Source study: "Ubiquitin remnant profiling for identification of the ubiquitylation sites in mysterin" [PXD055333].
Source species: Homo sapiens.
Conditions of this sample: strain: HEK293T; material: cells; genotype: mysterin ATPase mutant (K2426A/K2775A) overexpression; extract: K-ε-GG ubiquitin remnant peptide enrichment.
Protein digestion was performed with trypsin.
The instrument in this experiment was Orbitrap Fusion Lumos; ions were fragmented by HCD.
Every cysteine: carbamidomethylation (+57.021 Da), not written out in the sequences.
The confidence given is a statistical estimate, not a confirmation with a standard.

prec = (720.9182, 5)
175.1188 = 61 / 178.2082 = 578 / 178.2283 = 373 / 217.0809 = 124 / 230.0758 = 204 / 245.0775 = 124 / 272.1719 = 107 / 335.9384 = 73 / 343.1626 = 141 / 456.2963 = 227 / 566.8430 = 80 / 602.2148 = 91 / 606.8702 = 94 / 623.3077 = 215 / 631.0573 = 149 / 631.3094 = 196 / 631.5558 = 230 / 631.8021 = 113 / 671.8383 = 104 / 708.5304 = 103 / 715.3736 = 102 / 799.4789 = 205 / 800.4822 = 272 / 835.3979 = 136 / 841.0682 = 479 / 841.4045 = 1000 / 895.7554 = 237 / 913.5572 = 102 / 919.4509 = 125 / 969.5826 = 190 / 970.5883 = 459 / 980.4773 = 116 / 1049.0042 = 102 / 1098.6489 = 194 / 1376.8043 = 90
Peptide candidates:
1. DENNEEDAYPDNVHAAAEEK(+114.04)SAIQANDHHPR (0.60)
2. other (0.40)
Precursor neutral mass: 3599.555 Da
Annotated peaks:
175.1188 = 61 y1 / 178.2082 = 578 unknown / 178.2283 = 373 unknown / 217.0809 = 124 a2 / 230.0758 = 204 unknown / 245.0775 = 124 b2 / 272.1719 = 107 y2 / 335.9384 = 73 unknown / 343.1626 = 141 unknown / 456.2963 = 227 unknown / 566.8430 = 80 unknown / 602.2148 = 91 unknown / 606.8702 = 94 unknown / 623.3077 = 215 y11++ / 631.0573 = 149 unknown / 631.3094 = 196 unknown / 631.5558 = 230 unknown / 631.8021 = 113 unknown / 671.8383 = 104 unknown / 708.5304 = 103 unknown / 715.3736 = 102 unknown / 799.4789 = 205 unknown / 800.4822 = 272 unknown / 835.3979 = 136 unknown / 841.0682 = 479 y22+++ / 841.4045 = 1000 y22+++ M+1 / 895.7554 = 237 unknown / 913.5572 = 102 unknown / 919.4509 = 125 unknown / 969.5826 = 190 unknown / 970.5883 = 459 unknown / 980.4773 = 116 unknown / 1049.0042 = 102 unknown / 1098.6489 = 194 unknown / 1376.8043 = 90 unknown